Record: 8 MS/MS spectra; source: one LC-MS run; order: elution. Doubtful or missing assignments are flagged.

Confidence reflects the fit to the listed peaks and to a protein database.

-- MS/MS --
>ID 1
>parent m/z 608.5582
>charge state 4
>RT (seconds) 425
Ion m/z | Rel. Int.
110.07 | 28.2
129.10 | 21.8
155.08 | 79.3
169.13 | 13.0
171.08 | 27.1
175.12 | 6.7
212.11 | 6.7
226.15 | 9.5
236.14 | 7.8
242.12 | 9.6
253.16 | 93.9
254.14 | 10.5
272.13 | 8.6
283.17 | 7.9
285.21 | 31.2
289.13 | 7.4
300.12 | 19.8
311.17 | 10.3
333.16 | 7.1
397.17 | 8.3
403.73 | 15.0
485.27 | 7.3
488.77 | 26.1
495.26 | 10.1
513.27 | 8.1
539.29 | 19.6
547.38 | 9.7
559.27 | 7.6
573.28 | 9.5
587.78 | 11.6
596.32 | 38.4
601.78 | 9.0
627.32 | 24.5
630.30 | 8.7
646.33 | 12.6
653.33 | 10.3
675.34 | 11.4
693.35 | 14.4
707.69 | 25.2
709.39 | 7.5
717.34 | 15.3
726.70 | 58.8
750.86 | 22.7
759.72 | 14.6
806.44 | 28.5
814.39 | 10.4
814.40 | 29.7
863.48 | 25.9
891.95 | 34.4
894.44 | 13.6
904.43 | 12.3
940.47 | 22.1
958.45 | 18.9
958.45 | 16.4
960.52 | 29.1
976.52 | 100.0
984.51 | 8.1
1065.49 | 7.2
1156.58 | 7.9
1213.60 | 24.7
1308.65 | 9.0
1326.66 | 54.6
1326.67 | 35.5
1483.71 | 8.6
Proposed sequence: GPVGPSGPPGKDGASGHP(+15.99)GPIGPP(+15.99)GPR, 65%
Peak identities:
976.52 y10
155.08 b2
726.70 y24³⁺
596.32 y6
891.95 y19²⁺
806.44 y8
110.07 imm. H
488.77 y10²⁺
863.48 y9
707.69 y23³⁺
627.32 y20³⁺
750.86 y16²⁺
940.47 y20²⁺
539.29 y5
403.73 y8²⁺
759.72 y25³⁺
693.35 y15²⁺
646.33 y21³⁺
675.34 y22³⁺
495.26 b6
1156.58 b14-H2O
236.14 b3-H2O
175.12 y1

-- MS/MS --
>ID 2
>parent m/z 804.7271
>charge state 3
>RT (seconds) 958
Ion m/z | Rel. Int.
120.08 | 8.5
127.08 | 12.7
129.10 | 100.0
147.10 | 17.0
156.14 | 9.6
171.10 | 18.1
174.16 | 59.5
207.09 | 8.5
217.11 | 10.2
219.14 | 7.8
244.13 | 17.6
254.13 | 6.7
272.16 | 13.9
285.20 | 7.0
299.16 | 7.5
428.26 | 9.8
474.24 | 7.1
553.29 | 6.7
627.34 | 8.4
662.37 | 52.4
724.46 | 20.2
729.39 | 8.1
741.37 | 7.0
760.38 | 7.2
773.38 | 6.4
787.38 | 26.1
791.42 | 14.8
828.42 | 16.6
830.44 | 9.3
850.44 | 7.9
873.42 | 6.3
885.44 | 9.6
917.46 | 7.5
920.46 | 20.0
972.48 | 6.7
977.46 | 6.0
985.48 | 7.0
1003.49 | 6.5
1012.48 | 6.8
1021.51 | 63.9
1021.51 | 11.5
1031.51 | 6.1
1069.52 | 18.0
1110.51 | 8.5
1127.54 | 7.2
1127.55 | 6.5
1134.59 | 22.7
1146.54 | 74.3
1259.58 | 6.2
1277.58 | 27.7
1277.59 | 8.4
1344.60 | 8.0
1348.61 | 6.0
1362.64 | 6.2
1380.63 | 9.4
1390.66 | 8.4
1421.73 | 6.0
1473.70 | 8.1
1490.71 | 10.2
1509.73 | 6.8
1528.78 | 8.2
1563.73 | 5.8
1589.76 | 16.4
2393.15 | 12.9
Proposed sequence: RPSLSTSTSNDMITEEPHGVPR isolated at M+1, 99%
Formula: C99H163N31O37S; Theoretical neutral mass: 2410.1547 Da
Peak identities:
1146.54 b11
1021.51 y9
662.37 y6
1277.58 b12
1134.59 y10
920.46 y8
791.42 y7
428.26 y4
830.44 b8
1110.51 b21-NH3²⁺
1390.66 b13
729.39 b7
1473.70 b14-H2O
917.46 b9
1003.49 y9-H2O
1362.64 y12-H2O
1259.58 b12-H2O
1031.51 b10
1563.73 y14-H2O

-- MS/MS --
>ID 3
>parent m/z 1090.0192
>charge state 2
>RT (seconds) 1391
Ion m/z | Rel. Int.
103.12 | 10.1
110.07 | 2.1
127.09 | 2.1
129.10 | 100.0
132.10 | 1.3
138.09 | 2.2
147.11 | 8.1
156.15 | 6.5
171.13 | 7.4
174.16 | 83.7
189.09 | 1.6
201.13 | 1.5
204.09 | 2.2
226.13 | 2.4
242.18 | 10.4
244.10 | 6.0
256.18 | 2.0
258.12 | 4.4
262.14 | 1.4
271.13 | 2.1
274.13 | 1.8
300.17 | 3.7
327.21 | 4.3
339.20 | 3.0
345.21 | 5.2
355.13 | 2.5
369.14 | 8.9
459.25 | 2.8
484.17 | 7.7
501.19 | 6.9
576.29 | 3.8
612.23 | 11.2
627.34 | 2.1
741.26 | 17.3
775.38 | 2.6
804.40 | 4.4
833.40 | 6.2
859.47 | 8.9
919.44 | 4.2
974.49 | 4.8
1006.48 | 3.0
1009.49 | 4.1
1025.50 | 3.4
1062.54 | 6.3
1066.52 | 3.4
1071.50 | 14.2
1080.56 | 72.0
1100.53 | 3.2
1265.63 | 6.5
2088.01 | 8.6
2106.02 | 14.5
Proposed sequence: KNEAAINEIM(+15.99)EDLDTNVDK isolated at M+1, 75%
Peak identities:
129.10 y1-H2O
147.11 y1
804.40 y7
919.44 y8
576.29 y5
627.34 b6
262.14 y2

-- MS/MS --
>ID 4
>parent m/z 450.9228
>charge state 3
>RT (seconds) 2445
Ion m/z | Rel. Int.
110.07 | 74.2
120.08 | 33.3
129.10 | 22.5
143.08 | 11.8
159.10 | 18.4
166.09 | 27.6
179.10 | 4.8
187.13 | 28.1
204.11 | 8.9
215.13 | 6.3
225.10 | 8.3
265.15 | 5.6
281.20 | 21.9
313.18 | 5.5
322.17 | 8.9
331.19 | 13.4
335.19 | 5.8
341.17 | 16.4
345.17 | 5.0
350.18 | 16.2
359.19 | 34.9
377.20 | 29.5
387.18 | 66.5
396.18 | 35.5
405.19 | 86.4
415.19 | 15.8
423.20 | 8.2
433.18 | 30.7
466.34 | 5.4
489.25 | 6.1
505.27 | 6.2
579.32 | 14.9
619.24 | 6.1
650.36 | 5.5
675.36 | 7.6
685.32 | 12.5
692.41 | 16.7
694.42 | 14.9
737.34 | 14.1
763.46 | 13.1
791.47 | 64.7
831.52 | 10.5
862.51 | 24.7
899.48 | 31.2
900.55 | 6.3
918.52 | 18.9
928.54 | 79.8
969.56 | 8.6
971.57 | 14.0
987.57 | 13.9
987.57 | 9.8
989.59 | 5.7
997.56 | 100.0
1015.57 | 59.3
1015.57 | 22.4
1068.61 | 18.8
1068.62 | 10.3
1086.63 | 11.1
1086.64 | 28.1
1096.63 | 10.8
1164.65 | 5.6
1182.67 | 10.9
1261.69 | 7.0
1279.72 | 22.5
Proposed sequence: APIRPDIVHSVF, 75%
Peak identities:
110.07 imm. H
120.08 imm. F
166.09 y1
862.51 b8
1279.72 y11
1182.67 y10
1261.69 y11-H2O
489.25 y4
1164.65 y10-H2O
265.15 y2
650.36 b6

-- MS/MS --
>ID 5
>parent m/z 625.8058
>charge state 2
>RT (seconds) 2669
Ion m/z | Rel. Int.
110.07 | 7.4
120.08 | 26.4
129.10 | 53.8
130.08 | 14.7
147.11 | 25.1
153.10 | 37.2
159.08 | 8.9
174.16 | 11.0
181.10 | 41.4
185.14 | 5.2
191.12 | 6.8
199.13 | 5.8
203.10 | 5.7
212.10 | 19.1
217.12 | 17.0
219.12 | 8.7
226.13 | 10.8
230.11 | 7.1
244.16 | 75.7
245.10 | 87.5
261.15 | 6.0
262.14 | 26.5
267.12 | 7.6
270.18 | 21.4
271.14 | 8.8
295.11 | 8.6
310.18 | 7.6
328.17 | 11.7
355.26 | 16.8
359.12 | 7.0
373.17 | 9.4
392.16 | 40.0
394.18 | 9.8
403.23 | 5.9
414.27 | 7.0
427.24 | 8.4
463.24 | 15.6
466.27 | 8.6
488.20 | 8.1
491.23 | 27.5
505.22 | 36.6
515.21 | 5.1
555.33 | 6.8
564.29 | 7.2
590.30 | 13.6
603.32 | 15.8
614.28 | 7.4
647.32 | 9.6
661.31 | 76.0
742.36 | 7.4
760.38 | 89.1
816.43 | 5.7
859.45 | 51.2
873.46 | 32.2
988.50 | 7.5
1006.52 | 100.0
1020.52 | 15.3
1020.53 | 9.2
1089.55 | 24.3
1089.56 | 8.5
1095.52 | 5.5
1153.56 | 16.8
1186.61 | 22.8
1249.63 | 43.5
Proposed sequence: PM(+15.99)FVVGVNEDK, 95%
Formula: C55H87N13O18S; Theoretical neutral mass: 1249.6013 Da; Mass error: -3.4 ppm; Termini: one end was not made by the enzyme
Peak identities:
1006.52 y9
760.38 y7
245.10 b2
661.31 y6
129.10 y1-H2O
859.45 y8
181.10 b2-CH4SO
392.16 b3
505.22 y4
491.23 b4
262.14 y2
120.08 imm. F
147.11 y1
1089.55 y10-CH4SO
1153.56 y10
463.24 a4
590.30 b5
328.17 b3-CH4SO
394.18 internal M(+15.99)FV
647.32 b6
373.17 y3-H2O
295.11 internal M(+15.99)F
427.24 b4-CH4SO
488.20 y4-NH3
267.12 internal M(+15.99)F-CO
359.12 internal NED
403.23 internal FVVG

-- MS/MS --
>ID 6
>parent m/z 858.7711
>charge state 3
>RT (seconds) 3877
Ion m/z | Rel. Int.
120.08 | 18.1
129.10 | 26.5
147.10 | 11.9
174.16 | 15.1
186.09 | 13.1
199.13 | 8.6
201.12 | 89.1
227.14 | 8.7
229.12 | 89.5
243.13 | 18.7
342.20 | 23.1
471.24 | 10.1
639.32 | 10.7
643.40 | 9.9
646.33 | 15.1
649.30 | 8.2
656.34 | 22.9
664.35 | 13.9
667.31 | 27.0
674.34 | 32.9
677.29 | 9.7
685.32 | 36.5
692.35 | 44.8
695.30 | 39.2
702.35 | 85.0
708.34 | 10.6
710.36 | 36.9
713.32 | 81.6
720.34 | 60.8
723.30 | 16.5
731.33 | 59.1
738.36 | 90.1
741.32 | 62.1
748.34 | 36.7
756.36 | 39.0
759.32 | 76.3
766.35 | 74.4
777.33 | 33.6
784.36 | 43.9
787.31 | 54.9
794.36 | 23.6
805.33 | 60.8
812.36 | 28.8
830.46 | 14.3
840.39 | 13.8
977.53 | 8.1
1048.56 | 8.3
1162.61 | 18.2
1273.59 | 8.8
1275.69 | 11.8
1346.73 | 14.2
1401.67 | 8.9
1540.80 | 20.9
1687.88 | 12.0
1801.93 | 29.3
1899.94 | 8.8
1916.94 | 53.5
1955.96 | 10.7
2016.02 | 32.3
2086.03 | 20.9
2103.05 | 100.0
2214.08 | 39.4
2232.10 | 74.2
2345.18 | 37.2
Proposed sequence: DLLESVDNFGHALNAFKPETVEK isolated at M+1, 99%
Formula: C115H177N29O38; Theoretical neutral mass: 2572.2809 Da
Peak identities:
2103.05 y19
229.12 b2
201.12 a2
702.35 y6
2232.10 y20
1916.94 y17
2214.08 y20-H2O
2345.18 y21
2016.02 y18
1801.93 y16
129.10 y1-H2O
342.20 b3
2086.03 y19-NH3
1540.80 y14
1162.61 y10
120.08 imm. F
830.46 y7
1346.73 y12
1687.88 y15
1275.69 y11
471.24 b4
1899.94 y17-NH3
1048.56 y9
977.53 y8

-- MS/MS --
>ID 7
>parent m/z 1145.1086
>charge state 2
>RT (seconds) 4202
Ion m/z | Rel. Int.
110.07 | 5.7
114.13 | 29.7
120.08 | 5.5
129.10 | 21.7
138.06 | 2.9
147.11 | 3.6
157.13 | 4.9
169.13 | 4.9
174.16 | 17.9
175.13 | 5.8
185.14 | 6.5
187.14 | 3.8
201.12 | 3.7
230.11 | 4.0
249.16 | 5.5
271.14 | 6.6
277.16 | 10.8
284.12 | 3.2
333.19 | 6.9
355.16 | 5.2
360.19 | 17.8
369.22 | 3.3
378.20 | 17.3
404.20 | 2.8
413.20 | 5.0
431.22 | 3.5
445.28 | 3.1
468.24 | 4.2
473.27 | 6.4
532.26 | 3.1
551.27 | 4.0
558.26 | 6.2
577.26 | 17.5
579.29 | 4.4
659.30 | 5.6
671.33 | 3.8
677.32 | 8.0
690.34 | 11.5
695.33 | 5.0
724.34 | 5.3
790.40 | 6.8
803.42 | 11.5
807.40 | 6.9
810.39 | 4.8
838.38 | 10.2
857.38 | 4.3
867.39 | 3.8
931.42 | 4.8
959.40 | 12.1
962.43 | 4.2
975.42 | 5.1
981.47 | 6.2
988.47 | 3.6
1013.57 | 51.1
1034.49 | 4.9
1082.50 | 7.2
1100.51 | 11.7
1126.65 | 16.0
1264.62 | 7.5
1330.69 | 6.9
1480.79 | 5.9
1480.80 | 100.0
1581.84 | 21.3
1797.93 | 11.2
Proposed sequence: IYTISETPEQLPILIEDASR isolated at M+1, 99%
Formula: C102H166N24O35; Theoretical neutral mass: 2287.1947 Da
Peak identities:
1480.80 y13
1013.57 y9
1581.84 y14
360.19 b3-H2O
577.26 y5
378.20 b3
1126.65 y10
690.34 y6
803.42 y7
1797.93 y16
277.16 b2
333.19 y3
790.40 b7-H2O
473.27 b4-H2O
249.16 a2
355.16 internal PEQ
1034.49 b9
468.24 internal PEQL
201.12 internal IS

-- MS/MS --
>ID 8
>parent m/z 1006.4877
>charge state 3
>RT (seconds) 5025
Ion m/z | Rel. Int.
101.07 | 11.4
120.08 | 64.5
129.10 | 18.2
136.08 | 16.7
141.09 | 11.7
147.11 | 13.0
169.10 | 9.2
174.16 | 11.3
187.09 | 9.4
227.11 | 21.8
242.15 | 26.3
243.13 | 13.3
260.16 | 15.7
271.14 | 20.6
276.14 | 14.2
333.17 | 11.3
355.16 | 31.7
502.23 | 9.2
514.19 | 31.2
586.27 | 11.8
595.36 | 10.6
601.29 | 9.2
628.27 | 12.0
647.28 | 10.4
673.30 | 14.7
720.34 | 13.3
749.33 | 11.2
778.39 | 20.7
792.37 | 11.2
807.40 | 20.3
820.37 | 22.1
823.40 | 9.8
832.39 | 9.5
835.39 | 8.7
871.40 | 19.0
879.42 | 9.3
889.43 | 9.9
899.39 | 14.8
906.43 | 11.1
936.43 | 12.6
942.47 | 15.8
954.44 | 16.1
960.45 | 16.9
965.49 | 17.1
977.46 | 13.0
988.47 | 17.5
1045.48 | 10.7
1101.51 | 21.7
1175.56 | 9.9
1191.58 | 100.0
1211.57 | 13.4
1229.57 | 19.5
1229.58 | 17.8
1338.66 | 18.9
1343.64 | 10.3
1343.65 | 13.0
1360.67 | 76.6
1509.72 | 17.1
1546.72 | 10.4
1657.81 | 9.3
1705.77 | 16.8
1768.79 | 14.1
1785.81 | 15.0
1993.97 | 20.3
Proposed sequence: GNVFANYSTGSILFGEPATNAQHSFFQL, 90%
Formula: C138H197N35O42; Theoretical neutral mass: 3016.4355 Da; Mass error: +1.9 ppm; Termini: one end was not made by the enzyme
Peak identities:
1360.67 y12
120.08 imm. F
355.16 internal GEPA
242.15 y2-H2O
778.39 y6
271.14 b3
960.45 y8-NH3
136.08 imm. Y
954.44 b9
260.16 y2
1211.57 b12
936.43 b9-H2O
586.27 b6-NH3
101.07 imm. Q
749.33 b7-NH3
1546.72 y14
1343.64 y12-NH3
1175.56 y10-NH3
889.43 y7-NH3
1657.81 b16

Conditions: The proteins underwent trypsin digestion.